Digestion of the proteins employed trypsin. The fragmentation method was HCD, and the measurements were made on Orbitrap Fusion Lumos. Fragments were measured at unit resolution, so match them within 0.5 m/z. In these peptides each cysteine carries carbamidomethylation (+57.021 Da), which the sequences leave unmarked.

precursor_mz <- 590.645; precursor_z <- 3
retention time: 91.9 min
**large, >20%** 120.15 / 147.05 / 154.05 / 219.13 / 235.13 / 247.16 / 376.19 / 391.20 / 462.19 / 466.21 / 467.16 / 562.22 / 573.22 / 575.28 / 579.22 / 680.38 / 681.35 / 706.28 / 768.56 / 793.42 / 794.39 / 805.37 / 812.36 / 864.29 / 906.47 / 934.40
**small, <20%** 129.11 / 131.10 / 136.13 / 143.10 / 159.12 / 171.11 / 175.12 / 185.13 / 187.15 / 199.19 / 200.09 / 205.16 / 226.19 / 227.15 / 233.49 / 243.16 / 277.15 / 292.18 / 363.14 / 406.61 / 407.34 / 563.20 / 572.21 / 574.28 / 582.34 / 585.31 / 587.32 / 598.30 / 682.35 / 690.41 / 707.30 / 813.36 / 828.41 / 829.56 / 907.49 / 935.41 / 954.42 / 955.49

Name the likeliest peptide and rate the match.
SM(ox)GVSSGLELITLPHGR [near certain]

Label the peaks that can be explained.
y1 = 175.12; y3(2+) = 185.13; b2 = 235.13; b3 = 292.18; a4 = 363.14; b4 = 391.20; y4 = 466.21; y4 iso1 = 467.16; y10(2+) = 575.28; y5 = 579.22; y6 = 680.38; y6 iso1 = 681.35; y13(2+) = 690.41; y15(2+) = 768.56; y7 = 793.42; y7 iso1 = 794.39; b9 = 864.29; y8 = 906.47; y8 iso1 = 907.49

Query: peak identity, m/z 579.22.
mz=579.22; ion=y5; description=the last 5 residues (LPHGR), charge 1+

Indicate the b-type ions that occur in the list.
b2, b3, b4 and b9.

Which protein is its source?
Breast cancer anti-estrogen resistance protein 3 homolog (Bcar3, Q9QZK2), residues 571 to 587.